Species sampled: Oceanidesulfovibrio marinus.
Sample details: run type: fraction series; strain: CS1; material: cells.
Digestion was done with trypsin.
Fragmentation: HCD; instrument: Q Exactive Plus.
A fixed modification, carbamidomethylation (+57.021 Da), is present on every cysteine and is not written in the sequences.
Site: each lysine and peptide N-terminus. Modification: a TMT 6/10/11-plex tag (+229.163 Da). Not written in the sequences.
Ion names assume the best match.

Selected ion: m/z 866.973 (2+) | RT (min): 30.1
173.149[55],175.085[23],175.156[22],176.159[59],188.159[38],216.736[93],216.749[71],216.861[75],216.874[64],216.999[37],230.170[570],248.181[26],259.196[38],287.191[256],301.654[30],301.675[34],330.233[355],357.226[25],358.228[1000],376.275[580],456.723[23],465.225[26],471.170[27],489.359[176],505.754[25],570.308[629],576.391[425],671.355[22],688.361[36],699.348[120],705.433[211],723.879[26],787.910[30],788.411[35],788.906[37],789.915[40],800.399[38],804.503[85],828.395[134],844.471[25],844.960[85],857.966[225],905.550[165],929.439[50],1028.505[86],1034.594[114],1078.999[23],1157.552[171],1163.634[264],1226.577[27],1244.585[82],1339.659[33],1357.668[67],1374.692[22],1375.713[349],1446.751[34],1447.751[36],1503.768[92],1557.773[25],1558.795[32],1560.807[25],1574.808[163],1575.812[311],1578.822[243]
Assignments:
- intact tag, 230.170
- a1, 259.196
- b1, 287.191
- a2, 330.233
- b2, 358.228
- y1, 376.275
- int. PDEE, 471.170
- y2, 489.359
- b4, 570.308
- y3, 576.391
- a5, 671.355
- y10++, 688.361
- b5, 699.348
- y4, 705.433
- y11++, 723.879
- a6, 800.399
- y5, 804.503
- b6, 828.395
- precursor-H2O++, 857.966
- y6, 905.550
- b7, 929.439
- b8, 1028.505
- y7, 1034.594
- b9, 1157.552
- y8, 1163.634
- b10-H2O, 1226.577
- b10, 1244.585
- b11-H2O, 1339.659
- b11, 1357.668
- y10, 1375.713
- y11, 1446.751
- y11 iso1, 1447.751
Top hit: GAPDEETVESLK
Reliability: firm
Chemical formula: C69[13C]8H127N15[15N]2O27
Share of listed intensity explained: 77%
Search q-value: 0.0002
Protein: Protein translocase subunit SecA (secA, A0A6P1ZP92)
Taxon: Oceanidesulfovibrio marinus
Residues the ladder does not order: P3-D4